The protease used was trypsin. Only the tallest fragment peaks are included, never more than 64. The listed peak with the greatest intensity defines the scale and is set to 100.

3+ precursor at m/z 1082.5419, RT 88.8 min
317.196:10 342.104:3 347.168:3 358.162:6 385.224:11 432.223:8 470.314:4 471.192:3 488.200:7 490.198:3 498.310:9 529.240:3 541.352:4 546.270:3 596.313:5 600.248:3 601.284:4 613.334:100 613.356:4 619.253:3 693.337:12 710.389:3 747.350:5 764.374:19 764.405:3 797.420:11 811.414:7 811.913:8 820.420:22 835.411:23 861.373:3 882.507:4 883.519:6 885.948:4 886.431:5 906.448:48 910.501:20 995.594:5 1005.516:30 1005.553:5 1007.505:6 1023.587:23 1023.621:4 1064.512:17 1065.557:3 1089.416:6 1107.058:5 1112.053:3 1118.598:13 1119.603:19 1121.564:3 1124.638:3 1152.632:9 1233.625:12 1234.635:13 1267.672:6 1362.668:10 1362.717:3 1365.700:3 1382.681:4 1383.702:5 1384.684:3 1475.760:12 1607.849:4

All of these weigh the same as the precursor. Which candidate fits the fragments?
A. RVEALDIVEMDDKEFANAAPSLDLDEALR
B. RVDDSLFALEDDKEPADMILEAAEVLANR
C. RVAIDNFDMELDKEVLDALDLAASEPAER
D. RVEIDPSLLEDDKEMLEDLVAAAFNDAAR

The answer is D. Series b and y, matched ions: 2 for A, 0 for B, 1 for C and 26 for D.

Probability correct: 99%
Peak labels: {"y3": 317.196, "y6++": 347.168, "int EID": 358.162, "b3": 385.224, "y4": 432.223, "a4": 470.314, "int EDDK": 488.200, "b4": 498.310, "y5-NH3": 529.240, "y5": 546.270, "b5-NH3": 596.313, "b5": 613.334, "y6": 693.337, "b6": 710.389, "y7-NH3": 747.350, "y7": 764.374, "b7": 797.420, "b14-H2O++": 811.414, "b14-NH3++": 811.913, "b14++": 820.420, "y8": 835.411, "a8": 882.507, "b15++": 885.948, "y9": 906.448, "b8": 910.501, "a9": 995.594, "y10": 1005.516, "b9": 1023.587, "b18++": 1064.512, "b19-H2O++": 1112.053, "y11": 1118.598, "a10": 1124.638, "b10": 1152.632, "y12": 1233.625, "y12 isotope": 1234.635, "b11": 1267.672, "y13": 1362.668, "b12": 1382.681, "y14": 1475.760}